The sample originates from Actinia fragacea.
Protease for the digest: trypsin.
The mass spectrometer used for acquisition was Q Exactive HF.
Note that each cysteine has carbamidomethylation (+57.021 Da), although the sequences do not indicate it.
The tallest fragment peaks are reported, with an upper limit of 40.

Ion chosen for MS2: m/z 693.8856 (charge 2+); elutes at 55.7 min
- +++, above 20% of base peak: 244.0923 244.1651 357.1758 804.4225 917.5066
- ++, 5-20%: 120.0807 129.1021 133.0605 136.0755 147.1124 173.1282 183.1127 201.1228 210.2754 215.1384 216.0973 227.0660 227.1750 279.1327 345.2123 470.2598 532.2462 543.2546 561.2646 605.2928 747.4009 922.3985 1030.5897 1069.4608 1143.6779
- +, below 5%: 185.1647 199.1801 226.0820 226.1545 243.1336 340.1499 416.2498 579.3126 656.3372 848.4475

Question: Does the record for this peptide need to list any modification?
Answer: No modification to report.

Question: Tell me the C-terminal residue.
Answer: Lysine, written K.

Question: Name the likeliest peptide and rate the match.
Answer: DQLLLGPAYATPK
Confidence: confident, 99%
Next best: none found

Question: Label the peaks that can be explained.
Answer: y(1)-H2O (129.1021) | imm. Y (136.0755) | y(1) (147.1124) | int(LL-CO) (199.1801) | a(2) (216.0973) | b(2)-H2O (226.0820) | y(2)-H2O (226.1545) | b(2)-NH3 (227.0660) | int(LL) (227.1750) | b(2) (244.0923) | y(2) (244.1651) | b(3)-NH3 (340.1499) | y(3) (345.2123) | b(3) (357.1758) | y(4) (416.2498) | b(4) (470.2598) | y(5) (579.3126) | y(7) (747.4009) | y(8) (804.4225) | y(9) (917.5066) | y(10) (1030.5897) | y(11) (1143.6779)

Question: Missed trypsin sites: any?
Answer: None present.

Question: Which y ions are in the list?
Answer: y1, y2, y3, y4, y5, y7, y8, y9, y10 and y11.